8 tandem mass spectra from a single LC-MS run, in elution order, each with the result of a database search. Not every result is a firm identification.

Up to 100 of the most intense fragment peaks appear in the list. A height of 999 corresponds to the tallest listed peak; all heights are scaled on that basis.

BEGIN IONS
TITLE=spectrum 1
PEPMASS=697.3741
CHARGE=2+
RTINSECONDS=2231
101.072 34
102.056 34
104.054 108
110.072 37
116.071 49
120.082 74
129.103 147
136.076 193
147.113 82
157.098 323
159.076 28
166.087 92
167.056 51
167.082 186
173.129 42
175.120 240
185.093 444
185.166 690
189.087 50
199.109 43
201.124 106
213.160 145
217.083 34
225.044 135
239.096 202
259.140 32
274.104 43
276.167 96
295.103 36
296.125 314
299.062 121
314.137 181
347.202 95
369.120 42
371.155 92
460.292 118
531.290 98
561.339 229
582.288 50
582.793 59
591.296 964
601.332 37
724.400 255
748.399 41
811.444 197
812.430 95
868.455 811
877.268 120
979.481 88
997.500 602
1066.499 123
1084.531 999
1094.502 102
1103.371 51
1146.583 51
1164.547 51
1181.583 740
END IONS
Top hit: VIPSEGSYTLATR
How sure: very high
Also possible: nothing close
Modifications: none | Formula: C61H100N16O21 | Monoisotopic mass: 1392.7249 Da | Organism: Dictyostelium discoideum | Observed mass: 1392.734 Da
Matched peaks:
m/z 175.120: y1
m/z 276.167: y2
m/z 347.202: y3
m/z 460.292: y4
m/z 561.339: y5
m/z 724.400: y6
m/z 868.455: y8
m/z 997.500: y9
m/z 1084.531: y10
m/z 1181.583: y11
m/z 591.296: y11++
m/z 213.160: b2
m/z 259.140: y2-NH3
m/z 979.481: y9-H2O
m/z 1164.547: y11-NH3
m/z 582.288: y11-H2O++
m/z 185.166: a2
m/z 157.098: int. PS-CO
m/z 167.082: int. PS-H2O
m/z 185.093: int. PS
m/z 189.087: int. SE-CO
m/z 217.083: int. SE
m/z 274.104: int. SEG
m/z 296.125: int. PSE-H2O
m/z 314.137: int. PSE
m/z 371.155: int. PSEG
m/z 102.056: E immonium
m/z 136.076: Y immonium
m/z 582.793: y11-H2O++ M+1

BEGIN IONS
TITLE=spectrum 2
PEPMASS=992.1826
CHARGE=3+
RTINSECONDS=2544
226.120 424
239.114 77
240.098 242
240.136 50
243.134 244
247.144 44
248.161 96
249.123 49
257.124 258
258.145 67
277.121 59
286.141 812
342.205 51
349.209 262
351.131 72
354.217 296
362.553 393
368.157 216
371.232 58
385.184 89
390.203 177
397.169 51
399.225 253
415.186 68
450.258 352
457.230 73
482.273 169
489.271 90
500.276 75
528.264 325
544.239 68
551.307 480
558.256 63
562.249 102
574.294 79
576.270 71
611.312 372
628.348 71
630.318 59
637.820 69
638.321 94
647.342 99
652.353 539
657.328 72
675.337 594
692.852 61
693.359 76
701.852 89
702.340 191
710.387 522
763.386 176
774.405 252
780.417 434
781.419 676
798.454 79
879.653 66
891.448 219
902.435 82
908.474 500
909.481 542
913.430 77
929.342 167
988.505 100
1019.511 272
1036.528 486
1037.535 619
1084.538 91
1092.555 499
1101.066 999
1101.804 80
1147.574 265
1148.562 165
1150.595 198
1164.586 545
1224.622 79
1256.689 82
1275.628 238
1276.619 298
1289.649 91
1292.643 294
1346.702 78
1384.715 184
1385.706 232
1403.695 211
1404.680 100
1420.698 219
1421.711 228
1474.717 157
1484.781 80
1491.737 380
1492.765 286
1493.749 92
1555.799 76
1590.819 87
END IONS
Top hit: ADVLEFVPQKQEVAQQQQQQTTTTTK
How sure: very high
Also possible: nothing close
Modifications: none | Formula: C127H208N36O46 | Monoisotopic mass: 2973.5043 Da | Organism: Dictyostelium discoideum | Observed mass: 2973.526 Da
Matched peaks:
m/z 248.161: y2
m/z 349.209: y3
m/z 450.258: y4
m/z 551.307: y5
m/z 652.353: y6
m/z 780.417: y7
m/z 908.474: y8
m/z 1036.528: y9
m/z 1164.586: y10
m/z 1292.643: y11
m/z 1420.698: y12
m/z 1491.737: y13
m/z 1590.819: y14
m/z 988.505: y17++
m/z 1101.066: y19++
m/z 1150.595: y20++
m/z 286.141: b3
m/z 399.225: b4
m/z 528.264: b5
m/z 675.337: b6
m/z 774.405: b7
m/z 628.348: b11++
m/z 1384.715: b12
m/z 692.852: b12++
m/z 763.386: y7-NH3
m/z 891.448: y8-NH3
m/z 1019.511: y9-NH3
m/z 1147.574: y10-NH3
m/z 574.294: y10-NH3++
m/z 1275.628: y11-NH3
m/z 637.820: y11-H2O++
m/z 638.321: y11-NH3++
m/z 1403.695: y12-NH3
m/z 701.852: y12-H2O++
m/z 702.340: y12-NH3++
m/z 1474.717: y13-NH3
m/z 1092.555: y19-NH3++
m/z 1385.706: y24-H2O++
m/z 657.328: b6-H2O
m/z 258.145: a3
m/z 371.232: a4
m/z 500.276: a5
m/z 647.342: a6
m/z 226.120: int. PQ
m/z 243.134: int. LE
m/z 247.144: int. FV
m/z 249.123: int. EF-CO
m/z 257.124: int. QQ
m/z 277.121: int. EF
m/z 342.205: int. VLE
m/z 354.217: int. PQK
m/z 385.184: int. QQQ
m/z 390.203: int. LEF
m/z 457.230: int. DVLE
m/z 482.273: int. PQKQ
m/z 489.271: int. VLEF
m/z 611.312: int. PQKQE
m/z 710.387: int. PQKQEV
m/z 693.359: b12++ M+1
m/z 909.481: y8 M+1
m/z 1037.535: y9 M+1
m/z 1421.711: y12 M+1

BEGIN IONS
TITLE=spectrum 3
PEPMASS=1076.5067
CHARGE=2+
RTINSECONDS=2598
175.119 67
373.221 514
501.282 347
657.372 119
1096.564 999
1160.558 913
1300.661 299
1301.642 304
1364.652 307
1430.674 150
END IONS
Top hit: ITGGNDTEGFPMM(ox)QGVGAPTR
How sure: low
Also possible: ITGGNDTEGFPM(ox)MQGVGAPTR (low)
The peaks do not settle the modification site.
Organism: Dictyostelium discoideum | Observed mass: 2150.999 Da
Matched peaks (best match):
m/z 175.119: y1
m/z 373.221: y3
m/z 501.282: y5
m/z 657.372: y7
m/z 1160.558: y11
m/z 1364.652: y13
m/z 1096.564: y11-CH4SO
m/z 1300.661: y13-CH4SO

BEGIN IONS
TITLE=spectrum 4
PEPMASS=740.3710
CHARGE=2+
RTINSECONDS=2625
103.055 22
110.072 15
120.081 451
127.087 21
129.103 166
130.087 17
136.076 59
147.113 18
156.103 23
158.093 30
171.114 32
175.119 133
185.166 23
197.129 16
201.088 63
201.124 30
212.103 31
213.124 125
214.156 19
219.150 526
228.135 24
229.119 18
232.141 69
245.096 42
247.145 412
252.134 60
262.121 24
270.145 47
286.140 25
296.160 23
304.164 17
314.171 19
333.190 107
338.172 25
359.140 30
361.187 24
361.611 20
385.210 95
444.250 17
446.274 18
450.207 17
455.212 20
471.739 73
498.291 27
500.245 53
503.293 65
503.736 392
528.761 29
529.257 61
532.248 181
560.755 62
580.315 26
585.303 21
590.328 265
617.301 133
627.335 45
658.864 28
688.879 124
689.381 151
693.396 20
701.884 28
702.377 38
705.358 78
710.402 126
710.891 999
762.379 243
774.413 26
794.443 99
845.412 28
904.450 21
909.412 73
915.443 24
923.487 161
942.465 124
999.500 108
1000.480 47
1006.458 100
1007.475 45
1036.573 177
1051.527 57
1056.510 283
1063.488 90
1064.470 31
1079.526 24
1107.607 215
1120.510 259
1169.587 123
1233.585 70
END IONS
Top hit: FVIGGPM(ox)GDSGLTGR
How sure: very high
Also possible: nothing close
Modifications: oxidation on M7 | Formula: C63H102N18O21S | Monoisotopic mass: 1478.7188 Da | Organism: Dictyostelium discoideum | Observed mass: 1478.727 Da
Matched peaks:
m/z 175.119: y1
m/z 232.141: y2
m/z 333.190: y3
m/z 446.274: y4
m/z 503.293: y5
m/z 590.328: y6
m/z 705.358: y7
m/z 762.379: y8
m/z 909.412: y9
m/z 455.212: y9++
m/z 1006.458: y10
m/z 503.736: y10++
m/z 1063.488: y11
m/z 532.248: y11++
m/z 1120.510: y12
m/z 560.755: y12++
m/z 1233.585: y13
m/z 617.301: y13++
m/z 247.145: b2
m/z 158.093: y1-NH3
m/z 845.412: y9-CH4SO
m/z 942.465: y10-CH4SO
m/z 471.739: y10-CH4SO++
m/z 500.245: y11-CH4SO++
m/z 1056.510: y12-CH4SO
m/z 528.761: y12-CH4SO++
m/z 1169.587: y13-CH4SO
m/z 585.303: y13-CH4SO++
m/z 219.150: a2
m/z 171.114: int. IG
m/z 212.103: int. GGP
m/z 228.135: int. IGG
m/z 245.096: int. PM(ox)
m/z 359.140: int. GGPM(ox)
m/z 120.081: F immonium

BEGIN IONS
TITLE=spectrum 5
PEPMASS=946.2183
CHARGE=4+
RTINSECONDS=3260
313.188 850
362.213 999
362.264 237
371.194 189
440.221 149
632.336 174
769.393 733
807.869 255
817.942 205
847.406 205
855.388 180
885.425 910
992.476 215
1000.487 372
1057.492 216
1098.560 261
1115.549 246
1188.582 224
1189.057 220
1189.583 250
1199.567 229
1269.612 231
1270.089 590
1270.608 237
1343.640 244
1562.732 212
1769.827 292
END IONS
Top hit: AIQLSTLQEIM(ox)YFNDTKPSANSTNETVHTIQDR
How sure: low
Also possible: nothing close
Observed mass: 3780.844 Da
Matched peaks:
m/z 632.336: y5
m/z 769.393: y6
m/z 1098.560: y9
m/z 1769.827: y16
m/z 885.425: y16++
m/z 1057.492: y19++
m/z 1269.612: y22++
m/z 313.188: b3
m/z 371.194: int. LQE

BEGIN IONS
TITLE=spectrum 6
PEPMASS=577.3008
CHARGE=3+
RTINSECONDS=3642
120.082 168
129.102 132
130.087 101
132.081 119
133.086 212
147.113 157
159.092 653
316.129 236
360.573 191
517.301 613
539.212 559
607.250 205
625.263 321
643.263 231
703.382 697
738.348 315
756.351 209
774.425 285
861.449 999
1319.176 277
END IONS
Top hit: QPNDTSIISAWEQLK
How sure: very high
Also possible: nothing close
Modifications: none | Formula: C76H120N20O26 | Monoisotopic mass: 1728.8683 Da | Organism: Dictyostelium discoideum | Observed mass: 1728.881 Da
Matched peaks:
m/z 147.113: y1
m/z 517.301: y4
m/z 703.382: y5
m/z 774.425: y6
m/z 861.449: y7
m/z 643.263: b6
m/z 756.351: b7
m/z 129.102: y1-H2O
m/z 130.087: y1-NH3
m/z 539.212: b5-NH3
m/z 625.263: b6-H2O
m/z 738.348: b7-H2O
m/z 316.129: int. WE
m/z 159.092: W immonium

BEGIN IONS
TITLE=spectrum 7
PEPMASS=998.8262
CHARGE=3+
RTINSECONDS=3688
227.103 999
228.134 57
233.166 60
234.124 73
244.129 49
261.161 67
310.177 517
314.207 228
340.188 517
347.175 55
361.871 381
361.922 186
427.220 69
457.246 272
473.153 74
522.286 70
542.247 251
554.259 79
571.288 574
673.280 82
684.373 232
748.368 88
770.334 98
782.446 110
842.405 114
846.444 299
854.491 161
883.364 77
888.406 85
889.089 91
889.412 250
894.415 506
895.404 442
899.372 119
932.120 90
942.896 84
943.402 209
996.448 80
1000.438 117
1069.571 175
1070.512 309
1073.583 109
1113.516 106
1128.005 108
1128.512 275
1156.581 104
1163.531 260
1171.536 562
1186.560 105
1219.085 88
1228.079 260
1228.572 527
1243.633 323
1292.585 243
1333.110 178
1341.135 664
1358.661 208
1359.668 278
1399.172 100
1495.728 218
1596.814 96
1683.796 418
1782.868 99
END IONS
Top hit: SILPELSDNNEVSTHDSSTNGLINFYK
How sure: very high
Also possible: nothing close
Modifications: none | Formula: C129H200N34O48 | Monoisotopic mass: 2993.4254 Da | Organism: Dictyostelium discoideum | Observed mass: 2993.457 Da
Matched peaks:
m/z 310.177: y2
m/z 457.246: y3
m/z 571.288: y4
m/z 684.373: y5
m/z 854.491: y7
m/z 1069.571: y9
m/z 1156.581: y10
m/z 1243.633: y11
m/z 1358.661: y12
m/z 1495.728: y13
m/z 748.368: y13++
m/z 1683.796: y15
m/z 842.405: y15++
m/z 1782.868: y16
m/z 1070.512: y19++
m/z 1128.005: y20++
m/z 1171.536: y21++
m/z 1228.079: y22++
m/z 1292.585: y23++
m/z 1341.135: y24++
m/z 894.415: y24+++
m/z 314.207: b3
m/z 554.259: y4-NH3
m/z 1219.085: y22-H2O++
m/z 522.286: b5-H2O
m/z 227.103: int. PE
m/z 228.134: int. IN
m/z 340.188: int. LPE
m/z 427.220: int. PELS
m/z 542.247: int. PELSD
m/z 1128.512: y20++ M+1
m/z 1228.572: y22++ M+1
m/z 1359.668: y12 M+1

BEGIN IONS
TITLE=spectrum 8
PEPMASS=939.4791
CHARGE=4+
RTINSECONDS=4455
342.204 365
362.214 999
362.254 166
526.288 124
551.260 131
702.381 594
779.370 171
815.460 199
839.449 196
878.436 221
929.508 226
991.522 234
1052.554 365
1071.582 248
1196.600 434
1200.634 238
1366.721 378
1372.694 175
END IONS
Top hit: DLLQLQAQSAAVESTGQATAEAQATAEAANIAAEANVK
How sure: low
Also possible: nothing close
Observed mass: 3753.887 Da
Matched peaks:
m/z 702.381: y7
m/z 815.460: y8
m/z 929.508: y9
m/z 1071.582: y11
m/z 1200.634: y12
m/z 342.204: b3

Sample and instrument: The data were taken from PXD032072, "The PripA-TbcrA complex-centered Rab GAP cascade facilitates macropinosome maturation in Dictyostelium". Organism of origin: Dictyostelium discoideum. Protein cleavage by trypsin. Fragmentation was carried out by HCD, with Q Exactive as the instrument.